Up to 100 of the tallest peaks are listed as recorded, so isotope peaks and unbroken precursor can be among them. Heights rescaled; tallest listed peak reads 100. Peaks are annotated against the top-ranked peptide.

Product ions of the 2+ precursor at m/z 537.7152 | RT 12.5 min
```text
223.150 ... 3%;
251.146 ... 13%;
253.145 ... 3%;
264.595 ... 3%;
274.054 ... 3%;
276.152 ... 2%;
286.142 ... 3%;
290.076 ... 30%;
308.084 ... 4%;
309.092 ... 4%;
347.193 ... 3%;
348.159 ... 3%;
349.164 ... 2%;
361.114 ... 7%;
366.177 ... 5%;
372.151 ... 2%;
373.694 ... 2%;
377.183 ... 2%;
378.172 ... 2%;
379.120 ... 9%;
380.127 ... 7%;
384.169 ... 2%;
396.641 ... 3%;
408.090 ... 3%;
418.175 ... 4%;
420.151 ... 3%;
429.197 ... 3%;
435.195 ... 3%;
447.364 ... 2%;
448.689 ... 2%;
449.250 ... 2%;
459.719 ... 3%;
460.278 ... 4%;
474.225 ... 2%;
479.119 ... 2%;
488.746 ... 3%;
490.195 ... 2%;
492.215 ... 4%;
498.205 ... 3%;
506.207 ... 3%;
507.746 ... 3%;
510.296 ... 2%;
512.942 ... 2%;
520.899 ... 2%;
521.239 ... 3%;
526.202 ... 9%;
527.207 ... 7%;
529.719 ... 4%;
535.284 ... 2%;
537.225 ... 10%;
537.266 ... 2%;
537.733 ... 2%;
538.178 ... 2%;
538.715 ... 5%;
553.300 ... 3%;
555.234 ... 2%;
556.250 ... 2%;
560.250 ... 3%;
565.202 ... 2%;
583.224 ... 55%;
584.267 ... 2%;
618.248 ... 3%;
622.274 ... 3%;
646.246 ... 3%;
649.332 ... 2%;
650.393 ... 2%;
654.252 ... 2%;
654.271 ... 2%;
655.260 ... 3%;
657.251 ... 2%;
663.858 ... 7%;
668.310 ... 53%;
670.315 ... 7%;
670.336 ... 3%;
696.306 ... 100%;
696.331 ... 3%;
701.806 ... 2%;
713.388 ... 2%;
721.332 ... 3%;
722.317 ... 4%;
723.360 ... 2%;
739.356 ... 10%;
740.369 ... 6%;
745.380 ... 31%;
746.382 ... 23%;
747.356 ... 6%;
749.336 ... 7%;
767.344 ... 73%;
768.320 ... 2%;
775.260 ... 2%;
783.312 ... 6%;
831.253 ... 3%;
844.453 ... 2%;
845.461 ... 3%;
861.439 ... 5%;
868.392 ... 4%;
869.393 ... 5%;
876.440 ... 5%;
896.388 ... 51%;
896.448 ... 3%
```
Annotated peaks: a2 223.15, b2 251.15, y2-H2O 290.08, y2 308.08, b3-H2O 348.16, y3-H2O 361.11, b3 366.18, y3 379.12, b7²⁺ 384.17, b8²⁺ 448.69, y4 492.22, a4 498.21, b4 526.20, a5 555.23, b5 583.22, a6 668.31, b6 696.31, b7-H2O 749.34, b7 767.34, a8 868.39, b8 896.39
Peptide candidates:
- HIDC(cam)GIAEC(cam) (prob. 99%)
Molecular formula: C42H67N13O16S2
Precursor mass error: -10.4 ppm
Intensity explained: 59%
Cleavages seen: 7 of 8
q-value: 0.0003
Residues whose order the peaks leave open: H1-I2

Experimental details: Proteins were digested with trypsin.